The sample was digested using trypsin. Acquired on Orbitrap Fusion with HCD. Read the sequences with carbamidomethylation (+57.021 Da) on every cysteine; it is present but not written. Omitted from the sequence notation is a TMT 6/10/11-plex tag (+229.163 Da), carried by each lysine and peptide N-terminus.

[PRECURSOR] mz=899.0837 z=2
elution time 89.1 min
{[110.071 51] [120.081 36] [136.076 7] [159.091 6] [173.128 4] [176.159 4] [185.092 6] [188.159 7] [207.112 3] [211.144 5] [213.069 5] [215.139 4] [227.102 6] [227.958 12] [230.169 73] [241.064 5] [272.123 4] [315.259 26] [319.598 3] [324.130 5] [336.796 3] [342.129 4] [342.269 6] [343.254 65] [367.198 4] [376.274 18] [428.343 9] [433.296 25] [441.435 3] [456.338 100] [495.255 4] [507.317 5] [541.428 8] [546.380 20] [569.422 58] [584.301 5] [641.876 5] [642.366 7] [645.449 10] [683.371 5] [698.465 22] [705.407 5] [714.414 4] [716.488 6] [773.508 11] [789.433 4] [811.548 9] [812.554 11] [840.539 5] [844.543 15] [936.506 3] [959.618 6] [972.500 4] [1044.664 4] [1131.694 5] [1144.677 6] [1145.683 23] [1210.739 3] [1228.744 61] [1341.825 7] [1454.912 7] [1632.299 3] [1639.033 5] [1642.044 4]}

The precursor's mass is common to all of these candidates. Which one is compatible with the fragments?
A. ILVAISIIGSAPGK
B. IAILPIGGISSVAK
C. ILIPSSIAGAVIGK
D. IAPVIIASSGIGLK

C, sequence ILIPSSIAGAVIGK. Count of matched b and y ions: 6 for A, 4 for B, 16 for C and 5 for D.

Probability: 99%
Assigned peaks: 456.338: b2 | 230.169: tag ion | 343.254: b1 | 1228.744: y11 | 569.422: b3 | 315.259: a1 | 433.296: y2 | 546.380: y3 | 376.274: y1 | 844.543: y7 | 773.508: y6 | 645.449: y4 | 428.343: a2 | 541.428: a3 | 1341.825: y12 | 1454.912: y13 | 716.488: y5 | 185.092: int. PS | 840.539: b6 | 1131.694: y10 | 211.144: int. IP | 1044.664: y9 | 272.123: int. PSS | 1210.739: y11-H2O